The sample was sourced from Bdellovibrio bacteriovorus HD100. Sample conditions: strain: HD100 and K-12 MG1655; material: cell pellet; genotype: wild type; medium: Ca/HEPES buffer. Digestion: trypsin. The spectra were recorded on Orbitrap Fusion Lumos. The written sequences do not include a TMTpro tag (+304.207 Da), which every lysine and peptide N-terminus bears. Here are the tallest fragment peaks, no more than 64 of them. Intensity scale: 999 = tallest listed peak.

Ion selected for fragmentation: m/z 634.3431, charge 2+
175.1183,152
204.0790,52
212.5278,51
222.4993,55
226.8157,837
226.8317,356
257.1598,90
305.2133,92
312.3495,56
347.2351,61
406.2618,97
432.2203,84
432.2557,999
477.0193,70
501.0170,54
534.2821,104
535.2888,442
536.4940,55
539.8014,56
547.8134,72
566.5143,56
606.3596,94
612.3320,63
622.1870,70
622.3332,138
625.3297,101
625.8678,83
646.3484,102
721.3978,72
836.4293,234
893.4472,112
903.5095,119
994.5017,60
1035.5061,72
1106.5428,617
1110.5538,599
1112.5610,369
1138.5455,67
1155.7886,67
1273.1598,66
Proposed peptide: TSEVDGTVR
Chance of being right: 0.99
Theoretical neutral mass: 1266.6740 Da
Matched intensity: 32%
Cleavages seen: 7 of 8
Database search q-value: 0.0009
Protein's organism: Bdellovibrio bacteriovorus
Measured neutral mass: 1266.672 Da
Peak labels:
mz,ion
175.1183,y1
432.2557,y4
646.3484,y6
406.2618,b1
622.3332,b3
721.3978,b4
836.4293,b5
893.4472,b6
994.5017,b7
257.1598,y2-NH3
625.3297,prec-H2O^2
305.2133,whole tag